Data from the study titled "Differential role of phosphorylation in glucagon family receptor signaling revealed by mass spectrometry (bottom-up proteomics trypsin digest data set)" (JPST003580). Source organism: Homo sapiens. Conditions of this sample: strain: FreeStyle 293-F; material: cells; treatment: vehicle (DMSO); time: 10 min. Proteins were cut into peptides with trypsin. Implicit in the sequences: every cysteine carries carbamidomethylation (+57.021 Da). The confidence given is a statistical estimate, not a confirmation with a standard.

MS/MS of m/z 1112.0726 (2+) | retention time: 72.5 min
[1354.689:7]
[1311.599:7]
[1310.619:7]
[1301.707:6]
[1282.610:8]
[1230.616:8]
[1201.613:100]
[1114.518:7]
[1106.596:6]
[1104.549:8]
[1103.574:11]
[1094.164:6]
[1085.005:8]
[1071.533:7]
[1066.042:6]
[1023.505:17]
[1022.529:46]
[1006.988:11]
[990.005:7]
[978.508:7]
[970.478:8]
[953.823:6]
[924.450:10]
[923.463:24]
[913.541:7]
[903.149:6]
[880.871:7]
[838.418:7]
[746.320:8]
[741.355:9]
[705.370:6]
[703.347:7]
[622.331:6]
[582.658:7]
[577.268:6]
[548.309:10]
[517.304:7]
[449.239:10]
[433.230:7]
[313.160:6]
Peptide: YLAVTPDYVPPLGNFDVETL [60%]
Peak assignments:
[1354.689:7] "unassigned"
[1311.599:7] "unassigned"
[1310.619:7] "unassigned"
[1301.707:6] "unassigned"
[1282.610:8] "unassigned"
[1230.616:8] "unassigned"
[1201.613:100] "y11"
[1114.518:7] "unassigned"
[1106.596:6] "unassigned"
[1104.549:8] "y10"
[1103.574:11] "unassigned"
[1094.164:6] "unassigned"
[1085.005:8] "unassigned"
[1071.533:7] "unassigned"
[1066.042:6] "unassigned"
[1023.505:17] "unassigned"
[1022.529:46] "b9"
[1006.988:11] "unassigned"
[990.005:7] "unassigned"
[978.508:7] "unassigned"
[970.478:8] "unassigned"
[953.823:6] "unassigned"
[924.450:10] "unassigned"
[923.463:24] "b8"
[913.541:7] "unassigned"
[903.149:6] "unassigned"
[880.871:7] "unassigned"
[838.418:7] "unassigned"
[746.320:8] "unassigned"
[741.355:9] "unassigned"
[705.370:6] "unassigned"
[703.347:7] "unassigned"
[622.331:6] "unassigned"
[582.658:7] "unassigned"
[577.268:6] "unassigned"
[548.309:10] "b5"
[517.304:7] "unassigned"
[449.239:10] "unassigned"
[433.230:7] "unassigned"
[313.160:6] "unassigned"